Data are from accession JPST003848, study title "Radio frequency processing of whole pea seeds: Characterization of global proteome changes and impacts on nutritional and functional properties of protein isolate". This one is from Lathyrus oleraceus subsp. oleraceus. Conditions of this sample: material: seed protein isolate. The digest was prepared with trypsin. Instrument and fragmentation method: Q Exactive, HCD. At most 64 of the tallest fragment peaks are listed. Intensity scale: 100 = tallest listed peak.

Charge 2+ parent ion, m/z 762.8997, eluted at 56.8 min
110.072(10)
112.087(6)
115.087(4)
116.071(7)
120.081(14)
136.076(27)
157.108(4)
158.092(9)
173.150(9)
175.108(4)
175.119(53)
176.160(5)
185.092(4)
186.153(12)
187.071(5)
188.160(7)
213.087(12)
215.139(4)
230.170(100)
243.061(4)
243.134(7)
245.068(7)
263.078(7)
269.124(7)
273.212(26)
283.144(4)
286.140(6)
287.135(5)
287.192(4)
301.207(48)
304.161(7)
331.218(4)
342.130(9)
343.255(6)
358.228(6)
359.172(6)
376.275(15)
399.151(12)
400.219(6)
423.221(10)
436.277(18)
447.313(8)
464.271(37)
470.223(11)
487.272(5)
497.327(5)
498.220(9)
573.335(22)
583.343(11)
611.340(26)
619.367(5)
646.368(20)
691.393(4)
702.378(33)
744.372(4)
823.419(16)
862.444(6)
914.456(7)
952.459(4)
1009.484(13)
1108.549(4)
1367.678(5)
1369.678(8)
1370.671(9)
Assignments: 175.119 = y1 | 304.161 = y2 | 573.335 = y5 | 702.378 = y6 | 914.456 = y8 | 301.207 = b1 | 464.271 = b2 | 611.340 = b3 | 823.419 = b5 | 952.459 = b6 | 1009.484 = b7 | 1108.549 = b8 | 157.108 = y1-H2O | 158.092 = y1-NH3 | 287.135 = y2-NH3 | 400.219 = y3-NH3 | 273.212 = a1 | 436.277 = a2 | 583.343 = a3 | 185.092 = internal-PD-CO | 187.071 = internal-EG | 213.087 = internal-PD | 215.139 = internal-LE-CO | 243.134 = internal-LE | 286.140 = internal-EGV | 342.130 = internal-PDE | 399.151 = internal-PDEG | 498.220 = internal-PDEGV | 112.087 = imm(R-NH3) | 120.081 = imm(F) | 136.076 = imm(Y) | 230.170 = intact tag
Matches:
#1 [TMT6plex]-AYFPDEGVLER, probability 99%
Modified residues: a TMT 6/10/11-plex tag on the N-terminus; Formula: C67[13C]4H106N15[15N]O21; Calculated mass: 1523.7823 Da; Cleavages seen: 9 of 10; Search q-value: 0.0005; From protein: phosphoribosylformylglycinamidine synthase (KIW84_070666, A0A9D4VG90)